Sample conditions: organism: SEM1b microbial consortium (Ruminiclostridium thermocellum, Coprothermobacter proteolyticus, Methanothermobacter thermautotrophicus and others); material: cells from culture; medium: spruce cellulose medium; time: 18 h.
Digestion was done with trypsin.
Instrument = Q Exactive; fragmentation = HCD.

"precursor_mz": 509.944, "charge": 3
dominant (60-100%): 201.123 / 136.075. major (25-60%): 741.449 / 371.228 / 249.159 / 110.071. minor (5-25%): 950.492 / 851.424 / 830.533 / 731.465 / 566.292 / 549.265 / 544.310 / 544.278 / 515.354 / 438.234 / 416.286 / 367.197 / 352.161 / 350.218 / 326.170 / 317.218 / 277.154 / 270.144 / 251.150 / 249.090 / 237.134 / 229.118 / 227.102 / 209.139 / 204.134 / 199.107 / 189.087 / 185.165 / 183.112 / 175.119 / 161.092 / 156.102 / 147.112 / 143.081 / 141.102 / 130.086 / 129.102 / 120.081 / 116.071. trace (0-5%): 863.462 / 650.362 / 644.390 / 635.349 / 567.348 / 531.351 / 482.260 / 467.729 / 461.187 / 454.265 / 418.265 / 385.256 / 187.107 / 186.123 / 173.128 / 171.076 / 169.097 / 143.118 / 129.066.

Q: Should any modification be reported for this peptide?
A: No modification to report.

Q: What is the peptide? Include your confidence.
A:
#1 DIVLHVDAVQAYGK (99%)

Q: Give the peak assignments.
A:
110.07 H immonium
129.10 y1-18
130.09 y1-17
136.08 Y immonium
147.11 y1
186.12 y2-18
187.11 y2-17
201.12 a2
204.13 y2
209.14 internal HV-28
229.12 b2
237.13 internal HV
251.15 internal LH
350.22 internal VLH
352.16 internal HVD
367.20 y3
438.23 y4
544.28 y10(2+)
549.27 y5-17
566.29 y5
851.42 y8
863.46 b8
950.49 y9

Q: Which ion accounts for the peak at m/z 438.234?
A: Ion: y4. m/z: 438.234. Corresponds to the last 4 residues (AYGK), charge 1+.